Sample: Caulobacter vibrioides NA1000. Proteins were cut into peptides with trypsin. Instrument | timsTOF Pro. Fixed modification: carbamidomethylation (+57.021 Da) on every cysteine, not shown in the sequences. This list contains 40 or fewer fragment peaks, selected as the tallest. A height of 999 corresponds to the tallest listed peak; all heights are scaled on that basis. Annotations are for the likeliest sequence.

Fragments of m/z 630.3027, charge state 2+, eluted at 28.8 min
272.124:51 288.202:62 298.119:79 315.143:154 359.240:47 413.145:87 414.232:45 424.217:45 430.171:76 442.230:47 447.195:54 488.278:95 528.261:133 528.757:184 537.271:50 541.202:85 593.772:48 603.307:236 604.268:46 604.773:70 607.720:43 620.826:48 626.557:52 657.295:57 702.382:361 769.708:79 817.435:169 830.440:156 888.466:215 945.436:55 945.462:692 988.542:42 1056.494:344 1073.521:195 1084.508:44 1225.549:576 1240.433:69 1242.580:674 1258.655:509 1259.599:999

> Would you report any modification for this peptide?
None to report.

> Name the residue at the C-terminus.
Arginine [R].

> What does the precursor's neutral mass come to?
1258.591 Da, where the mass equals 2 times (m/z − 1.00728).

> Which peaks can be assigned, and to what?
- y_2 +LR, 288.20
- y_3 +A, 359.24
- y_4 +E, 488.28
- y_5 +D, 603.31
- y_6 +V, 702.38
- y_7 +Q, 830.44
- y_8 +D, 945.46
- y_9 +Q, 1073.52
- y_9^2, 537.27
- b_2 +WQ, 315.14
- b_3 +D, 430.17
- b_5 +QV, 657.30
- y_9-NH3, 1056.49
- y_9-H2O^2, 528.26
- y_9-NH3^2, 528.76
- b_2-NH3, 298.12
- b_3-NH3, 413.15
- b_4-NH3, 541.20
- prec, 1259.60

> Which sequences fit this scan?
WQDQVDEALR, 99%
Apparently also in the isolation window: SPSVANPNVAFR/2 at m/z 629.83, with b_3 272.12, b_5 442.23, y_7 817.44, y_8 888.47